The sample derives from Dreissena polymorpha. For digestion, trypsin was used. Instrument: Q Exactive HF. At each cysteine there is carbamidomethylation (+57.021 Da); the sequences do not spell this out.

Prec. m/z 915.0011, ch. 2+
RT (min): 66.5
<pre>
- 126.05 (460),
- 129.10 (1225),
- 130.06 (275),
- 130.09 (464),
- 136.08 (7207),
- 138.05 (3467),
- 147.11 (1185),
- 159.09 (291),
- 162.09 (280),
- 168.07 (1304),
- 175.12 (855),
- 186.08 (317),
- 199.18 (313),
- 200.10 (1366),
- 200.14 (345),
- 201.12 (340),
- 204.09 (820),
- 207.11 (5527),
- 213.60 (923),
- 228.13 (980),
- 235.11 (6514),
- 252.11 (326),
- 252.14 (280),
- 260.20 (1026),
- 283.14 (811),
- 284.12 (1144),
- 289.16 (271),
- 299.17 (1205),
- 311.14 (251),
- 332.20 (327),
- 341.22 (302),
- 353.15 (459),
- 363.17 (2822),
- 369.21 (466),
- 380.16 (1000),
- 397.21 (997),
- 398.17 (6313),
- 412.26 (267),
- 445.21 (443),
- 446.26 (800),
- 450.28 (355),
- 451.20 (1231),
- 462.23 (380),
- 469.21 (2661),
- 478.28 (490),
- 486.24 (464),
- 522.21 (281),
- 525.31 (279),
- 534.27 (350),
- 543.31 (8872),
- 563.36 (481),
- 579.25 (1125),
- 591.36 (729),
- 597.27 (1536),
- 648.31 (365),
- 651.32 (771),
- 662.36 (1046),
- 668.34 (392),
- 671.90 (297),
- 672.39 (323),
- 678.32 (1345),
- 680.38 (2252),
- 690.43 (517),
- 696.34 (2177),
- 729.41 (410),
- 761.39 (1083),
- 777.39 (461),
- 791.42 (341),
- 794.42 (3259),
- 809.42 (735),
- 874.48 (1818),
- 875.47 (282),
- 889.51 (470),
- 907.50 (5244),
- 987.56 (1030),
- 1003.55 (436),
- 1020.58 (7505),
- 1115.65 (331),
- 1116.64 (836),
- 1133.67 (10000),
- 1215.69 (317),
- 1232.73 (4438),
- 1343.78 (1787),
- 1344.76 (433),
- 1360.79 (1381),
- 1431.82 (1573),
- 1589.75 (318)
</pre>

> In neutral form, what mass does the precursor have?
Mass (neutral) 1827.988 Da, computed as (m/z − 1.00728) × 2.

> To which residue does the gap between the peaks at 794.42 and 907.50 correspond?
The observed gap, 113.08, agrees with the residue mass of leucine or isoleucine (L/I), 113.08.

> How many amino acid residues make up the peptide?
16 residues in total.

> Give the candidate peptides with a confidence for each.
SFYAQVIILNHPGEIK
Assignment confidence: 0.99

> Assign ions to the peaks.
- y1-H2O, 129.10
- y1-NH3, 130.09
- imm. Y, 136.08
- y1, 147.11
- internal-AQ, 200.10
- internal-QV-CO, 200.14
- a2, 207.11
- internal-QV, 228.13
- b2, 235.11
- internal-NH, 252.11
- y2, 260.20
- internal-FY-CO, 283.14
- internal-PGE, 284.12
- internal-AQV, 299.17
- internal-FY, 311.14
- internal-QVI, 341.22
- internal-YAQ, 363.17
- b3-H2O, 380.16
- internal-PGEI, 397.21
- b3, 398.17
- internal-AQVI, 412.26
- y4, 446.26
- b4-H2O, 451.20
- internal-YAQV, 462.23
- b4, 469.21
- internal-ILNH, 478.28
- y5, 543.31
- b5-H2O, 579.25
- b5, 597.27
- y6-H2O, 662.36
- a6, 668.34
- y12-H2O^2, 671.90
- y12-NH3^2, 672.39
- b6-H2O, 678.32
- y6, 680.38
- b6, 696.34
- y7-NH3, 777.39
- y7, 794.42
- b7, 809.42
- y8, 907.50
- y9-NH3, 1003.55
- y9, 1020.58
- y10-H2O, 1115.65
- y10-NH3, 1116.64
- y10, 1133.67
- y11, 1232.73
- y12, 1360.79
- y13, 1431.82